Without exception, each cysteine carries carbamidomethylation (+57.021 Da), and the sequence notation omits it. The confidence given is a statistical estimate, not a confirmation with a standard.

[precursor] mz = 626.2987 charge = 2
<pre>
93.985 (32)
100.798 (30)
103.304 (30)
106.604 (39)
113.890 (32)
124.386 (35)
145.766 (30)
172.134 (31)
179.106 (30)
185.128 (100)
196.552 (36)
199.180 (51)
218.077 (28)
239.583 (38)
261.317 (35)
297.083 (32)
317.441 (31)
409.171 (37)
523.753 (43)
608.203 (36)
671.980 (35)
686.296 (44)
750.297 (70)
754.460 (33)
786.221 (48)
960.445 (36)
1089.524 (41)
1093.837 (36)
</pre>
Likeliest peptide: IAVAFPEDM[Oxidation]DK
Conf.: fairly high
Not ruled out: nothing close
Modifications: oxidation on M9; Chemical formula: C55H86N12O19S; Error: -2.0 ppm; Explained intensity: 23%; Cleavages seen: 3 of 10; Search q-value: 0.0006; Source protein: Alpha-1,4 glucan phosphorylase (PYGL, A0A671WE08); Protein positions: 413-423; Taxon: Sparus aurata
Peaks accounted for: 185.13 is b2; 409.17 is y3; 686.30 is y6-CH4SO; 750.30 is y6

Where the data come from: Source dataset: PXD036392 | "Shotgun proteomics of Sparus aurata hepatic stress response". The sample originates from Sparus aurata. Recorded for this sample: material: liver; trial: net handling; time: 45 days. Protease used: trypsin. The spectra were recorded on Q Exactive.